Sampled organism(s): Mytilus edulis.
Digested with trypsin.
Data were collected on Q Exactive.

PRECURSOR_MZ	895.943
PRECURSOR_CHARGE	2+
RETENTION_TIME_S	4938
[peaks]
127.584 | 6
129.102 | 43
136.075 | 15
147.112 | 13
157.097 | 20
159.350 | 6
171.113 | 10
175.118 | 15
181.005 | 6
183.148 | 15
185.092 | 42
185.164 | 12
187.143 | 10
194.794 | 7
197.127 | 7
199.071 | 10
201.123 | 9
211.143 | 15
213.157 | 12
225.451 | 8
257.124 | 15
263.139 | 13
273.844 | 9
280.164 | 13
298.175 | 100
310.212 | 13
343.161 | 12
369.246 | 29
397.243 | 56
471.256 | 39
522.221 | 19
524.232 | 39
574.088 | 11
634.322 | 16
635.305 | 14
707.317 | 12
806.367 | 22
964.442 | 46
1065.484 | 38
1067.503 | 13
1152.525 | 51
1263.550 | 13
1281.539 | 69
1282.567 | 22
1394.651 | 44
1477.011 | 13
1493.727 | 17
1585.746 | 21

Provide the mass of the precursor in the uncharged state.
1789.871 Da; that is (m/z − 1.00728) times 2.

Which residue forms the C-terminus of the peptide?
It is lysine (K).

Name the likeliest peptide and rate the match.
SPIVLESTGTGNIDEMK
Probability correct: 99%
Also possible: none

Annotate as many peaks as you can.
298.175 → b3
397.243 → b4
1152.525 → y11
964.442 → y9
1394.651 → y13
129.102 → y1-18
185.092 → b2
1065.484 → y10
369.246 → a4
806.367 → y7
157.097 → a2
522.221 → y4
1493.727 → y14
211.143 → internal PI
183.148 → internal PI-28
635.305 → y5
280.164 → b3-18
1263.550 → y12-18
310.212 → internal PIV
147.112 → y1
343.161 → internal NID
213.157 → internal IV
185.164 → internal IV-28

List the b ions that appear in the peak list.
b2, b3 and b4.

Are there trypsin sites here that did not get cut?
Zero missed sites.